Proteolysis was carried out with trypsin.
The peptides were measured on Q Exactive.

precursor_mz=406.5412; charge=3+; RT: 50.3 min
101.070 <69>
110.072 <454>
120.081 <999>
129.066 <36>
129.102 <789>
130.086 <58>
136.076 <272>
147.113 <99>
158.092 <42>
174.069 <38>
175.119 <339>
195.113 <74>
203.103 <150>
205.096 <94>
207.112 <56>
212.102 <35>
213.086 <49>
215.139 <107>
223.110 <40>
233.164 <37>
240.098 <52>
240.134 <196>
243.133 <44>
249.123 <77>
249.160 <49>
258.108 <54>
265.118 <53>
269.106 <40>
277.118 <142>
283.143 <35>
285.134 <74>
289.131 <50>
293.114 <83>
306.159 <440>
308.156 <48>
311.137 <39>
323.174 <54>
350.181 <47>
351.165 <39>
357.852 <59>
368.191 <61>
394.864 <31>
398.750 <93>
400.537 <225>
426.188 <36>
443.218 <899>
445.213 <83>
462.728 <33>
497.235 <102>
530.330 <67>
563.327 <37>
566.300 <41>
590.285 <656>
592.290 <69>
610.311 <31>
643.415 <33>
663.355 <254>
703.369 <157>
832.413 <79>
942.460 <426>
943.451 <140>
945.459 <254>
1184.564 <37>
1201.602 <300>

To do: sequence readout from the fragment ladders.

Charge 3+ and m/z 406.5412 put the neutral mass of the precursor at 1216.602 Da.

y ladder from the C-terminus, baseline water + proton = 19.018:
y1 175.119: +156.101 = R
y2 306.159: +131.040 = M
y3 443.218: +137.059 = H
y4 590.285: +147.067 = F
y5 703.369: +113.084 = L/I
y6 832.413: +129.044 = E
Remaining mass between the last y ion and MH+: 385.20 = a gap (residues unknown)

That gives (385.20 Da)ELFHMR; these steps do not settle the rest. Mass does not tell L from I, so L stands for either.

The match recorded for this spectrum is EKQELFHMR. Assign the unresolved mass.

The gap of 385.20 is EKQ, calculated 385.196.
The whole peptide comes to 1216.602 Da, against 1216.602 measured.

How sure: 0.99
Fragment assignments: 175.119 (y1), 306.159 (y2), 443.218 (y3), 590.285 (y4), 703.369 (y5), 832.413 (y6), 158.092 (y1-NH3), 289.131 (y2-NH3), 426.188 (y3-NH3), 942.460 (y7-H2O), 943.451 (y7-NH3), 240.134 (b2-H2O), 368.191 (b3-H2O), 497.235 (b4-H2O), 249.123 (b4-H2O++), 400.537 (parent-H2O+++), 215.139 (internal EL-CO), 240.098 (internal QE-H2O), 243.133 (internal EL), 258.108 (internal QE), 269.106 (internal HM), 285.134 (internal FH), 101.070 (Q immonium), 110.072 (H immonium), 120.081 (F immonium)